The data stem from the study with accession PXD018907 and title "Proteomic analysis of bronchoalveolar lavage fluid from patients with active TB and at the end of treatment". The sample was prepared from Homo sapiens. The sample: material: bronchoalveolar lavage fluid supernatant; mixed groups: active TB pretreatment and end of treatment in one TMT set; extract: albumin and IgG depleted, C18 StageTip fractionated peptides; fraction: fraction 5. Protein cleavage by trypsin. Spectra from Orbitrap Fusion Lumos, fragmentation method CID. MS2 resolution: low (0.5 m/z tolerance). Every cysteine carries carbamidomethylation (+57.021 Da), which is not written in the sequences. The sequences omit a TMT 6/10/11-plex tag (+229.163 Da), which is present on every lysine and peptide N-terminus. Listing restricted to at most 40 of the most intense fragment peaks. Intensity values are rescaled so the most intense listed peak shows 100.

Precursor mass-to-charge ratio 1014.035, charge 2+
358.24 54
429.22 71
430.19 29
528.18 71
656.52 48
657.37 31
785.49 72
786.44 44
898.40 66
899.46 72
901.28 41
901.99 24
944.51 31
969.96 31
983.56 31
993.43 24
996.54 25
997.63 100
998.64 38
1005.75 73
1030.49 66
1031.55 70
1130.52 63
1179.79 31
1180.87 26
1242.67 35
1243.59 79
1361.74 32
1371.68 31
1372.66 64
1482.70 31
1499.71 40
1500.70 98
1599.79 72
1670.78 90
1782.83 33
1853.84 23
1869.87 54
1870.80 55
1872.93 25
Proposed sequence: QAVQELVSLYYEEAR
Estimated confidence: firm, 99%
Monoisotopic mass: 2026.0574 Da | Protein's organism: Homo sapiens | Measured neutral mass: 2026.055 Da | Order not shown by the fragments: S8-R15
Matched peaks: 1030.49 y8; 1242.67 y10; 1371.68 y11; 1499.71 y12; 358.24 b1; 429.22 b2; 656.52 b4; 785.49 b5; 898.40 b6; 997.63 b7; 786.44 b5 iso1; 998.64 b7 iso1